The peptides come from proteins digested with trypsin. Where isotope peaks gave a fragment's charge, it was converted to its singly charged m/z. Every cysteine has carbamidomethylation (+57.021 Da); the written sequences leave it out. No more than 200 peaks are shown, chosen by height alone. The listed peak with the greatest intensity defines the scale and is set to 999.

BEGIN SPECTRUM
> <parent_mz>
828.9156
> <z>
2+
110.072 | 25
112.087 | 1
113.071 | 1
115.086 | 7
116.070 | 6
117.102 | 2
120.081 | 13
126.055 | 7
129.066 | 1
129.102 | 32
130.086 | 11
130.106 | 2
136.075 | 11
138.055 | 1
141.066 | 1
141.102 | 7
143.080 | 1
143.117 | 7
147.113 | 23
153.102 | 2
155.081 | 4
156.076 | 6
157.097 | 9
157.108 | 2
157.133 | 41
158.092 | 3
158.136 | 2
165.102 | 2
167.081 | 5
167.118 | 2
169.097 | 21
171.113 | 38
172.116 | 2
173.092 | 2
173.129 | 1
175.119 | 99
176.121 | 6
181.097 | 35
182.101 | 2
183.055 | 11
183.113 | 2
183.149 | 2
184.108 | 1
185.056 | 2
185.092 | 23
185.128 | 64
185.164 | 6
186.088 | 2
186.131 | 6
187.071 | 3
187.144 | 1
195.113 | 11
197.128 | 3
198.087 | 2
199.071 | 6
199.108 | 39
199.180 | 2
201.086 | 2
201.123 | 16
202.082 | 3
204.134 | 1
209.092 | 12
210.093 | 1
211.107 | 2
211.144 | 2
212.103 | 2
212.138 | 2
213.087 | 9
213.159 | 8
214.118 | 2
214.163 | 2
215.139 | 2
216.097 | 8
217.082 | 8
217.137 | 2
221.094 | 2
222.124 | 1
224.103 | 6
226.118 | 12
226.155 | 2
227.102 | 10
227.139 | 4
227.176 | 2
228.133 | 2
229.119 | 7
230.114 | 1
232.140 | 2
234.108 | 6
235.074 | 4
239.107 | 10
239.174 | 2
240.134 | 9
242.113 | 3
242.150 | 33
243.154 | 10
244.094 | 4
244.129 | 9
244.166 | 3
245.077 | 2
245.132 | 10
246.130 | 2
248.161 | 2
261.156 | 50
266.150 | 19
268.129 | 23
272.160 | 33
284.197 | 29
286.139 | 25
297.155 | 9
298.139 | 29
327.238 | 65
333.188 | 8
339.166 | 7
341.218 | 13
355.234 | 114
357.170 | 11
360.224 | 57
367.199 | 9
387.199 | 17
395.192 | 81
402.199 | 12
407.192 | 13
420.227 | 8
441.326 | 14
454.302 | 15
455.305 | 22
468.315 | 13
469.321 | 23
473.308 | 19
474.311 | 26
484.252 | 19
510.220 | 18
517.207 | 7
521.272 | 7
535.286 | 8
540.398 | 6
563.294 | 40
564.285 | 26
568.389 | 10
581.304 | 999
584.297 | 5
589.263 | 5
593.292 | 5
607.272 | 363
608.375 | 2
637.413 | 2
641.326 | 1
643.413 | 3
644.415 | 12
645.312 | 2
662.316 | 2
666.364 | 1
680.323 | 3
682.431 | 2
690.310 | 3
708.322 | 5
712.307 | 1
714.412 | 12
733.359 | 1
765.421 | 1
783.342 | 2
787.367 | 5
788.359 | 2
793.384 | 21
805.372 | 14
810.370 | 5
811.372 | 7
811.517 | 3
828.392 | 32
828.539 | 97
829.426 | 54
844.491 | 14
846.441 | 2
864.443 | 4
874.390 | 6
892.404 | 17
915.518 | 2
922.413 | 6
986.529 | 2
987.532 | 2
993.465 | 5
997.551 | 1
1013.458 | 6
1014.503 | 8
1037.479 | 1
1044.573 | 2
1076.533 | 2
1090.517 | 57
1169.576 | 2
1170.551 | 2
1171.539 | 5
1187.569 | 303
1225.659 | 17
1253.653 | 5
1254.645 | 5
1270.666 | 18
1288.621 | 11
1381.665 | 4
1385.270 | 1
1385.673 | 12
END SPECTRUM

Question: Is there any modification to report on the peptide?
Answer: Nope.

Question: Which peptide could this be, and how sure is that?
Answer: ALSPTPPAEPDPPPDR (0.99)

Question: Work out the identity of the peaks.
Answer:
y1 +R	175.119
y3 +PD	387.199
y4 +P	484.252
y5 +P	581.304
y7 +PD	793.384
y9 +AE	993.465
y10 +P	1090.517
y11 +P	1187.569
y12 +T	1288.621
y13 +P	1385.673
b2 +AL	185.128
b3 +S	272.160
b9	864.443
b11 +PD	1076.533
y1-H2O	157.108
y1-NH3	158.092
y5-H2O	563.294
y11-NH3	1170.551
b2-H2O	167.118
b9-H2O	846.441
a2	157.133
a3	244.166
int. PA-CO	141.102
int. SP-CO	157.097
int. SP-H2O	167.081
int. PA	169.097
int. PT-CO	171.113
int. AE-CO	173.092
int. LS-CO	173.129
int. PT-H2O	181.097
int. LS-H2O	183.113
int. SP	185.092
int. PP	195.113
int. PT	199.108
int. AE	201.086
int. LS	201.123
int. EP-H2O	209.092
int. PD	213.087
int. EP	227.102
int. PPA	266.150
int. SPT-H2O	268.129
int. SPT	286.139
int. PAE	298.139
int. TPPA	367.199
int. PPAE	395.192
int. PDPP	407.192
int. PAEPD	510.220
int. PTPPAE	593.292
int. PPAEPD	607.272
imm R-NH3	112.087
a2 iso1	158.136
int. PT-CO iso1	172.116
y1 iso1	176.121
int. PT-H2O iso1	182.101
b2 iso1	186.131
int. EP-H2O iso1	210.093

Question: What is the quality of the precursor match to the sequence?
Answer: theoretical_mz=828.9150; error=+0.7 ppm.

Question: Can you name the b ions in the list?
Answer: b2, b3, b9 and b11.

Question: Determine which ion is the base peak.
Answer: The peak at m/z 581.304 comes from y5, that is, the last 5 residues (PPPDR), charge 1+.